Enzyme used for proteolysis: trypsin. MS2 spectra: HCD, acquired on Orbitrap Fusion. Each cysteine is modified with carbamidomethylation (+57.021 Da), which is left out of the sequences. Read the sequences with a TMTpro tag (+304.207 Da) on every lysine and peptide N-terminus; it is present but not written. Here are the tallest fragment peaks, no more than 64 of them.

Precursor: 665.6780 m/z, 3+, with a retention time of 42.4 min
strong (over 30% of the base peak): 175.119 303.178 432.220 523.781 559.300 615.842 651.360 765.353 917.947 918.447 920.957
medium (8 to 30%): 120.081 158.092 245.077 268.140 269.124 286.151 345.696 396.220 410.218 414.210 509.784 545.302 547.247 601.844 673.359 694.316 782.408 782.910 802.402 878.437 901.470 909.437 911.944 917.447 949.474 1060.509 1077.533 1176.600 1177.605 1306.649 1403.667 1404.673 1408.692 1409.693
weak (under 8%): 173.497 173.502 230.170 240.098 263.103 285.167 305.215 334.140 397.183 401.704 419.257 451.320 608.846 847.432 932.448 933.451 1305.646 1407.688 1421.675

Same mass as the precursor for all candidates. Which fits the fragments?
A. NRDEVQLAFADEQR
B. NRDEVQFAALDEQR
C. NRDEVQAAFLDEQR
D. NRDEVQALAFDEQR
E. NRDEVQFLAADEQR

D fits best.

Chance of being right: 99%
Explained peaks:
175.119,y(1)+ +R
303.178,y(2)+ +Q
432.220,y(3)+ +E
547.247,y(4)+ +D
694.316,y(5)+ +F
765.353,y(6)+ +A
878.437,y(7)+ +L
949.474,y(8)+ +A
1077.533,y(9)+ +Q
1176.600,y(10)+ +V
1305.646,y(11)+ +E
419.257,b(1)+ +N
345.696,b(3)++ +RD
410.218,b(4)++ +E
523.781,b(6)++ +VQ
559.300,b(7)++ +A
615.842,b(8)++ +L
651.360,b(9)++ +A
782.408,b(11)++ +FD
158.092,y(1)-NH3+
285.167,y(2)-H2O+
286.151,y(2)-NH3+
414.210,y(3)-H2O+
932.448,y(8)-NH3+
1060.509,y(9)-NH3+
673.359,b(3)-NH3+
802.402,b(4)-NH3+
401.704,b(4)-NH3++
901.470,b(5)-NH3+
245.077,int DE
263.103,int FD
334.140,int AFD
120.081,imm(F)
305.215,tag ion
782.910,b(11)++ 13C
933.451,y(8)-NH3+ 13C
1177.605,y(10)+ 13C
1306.649,y(11)+ 13C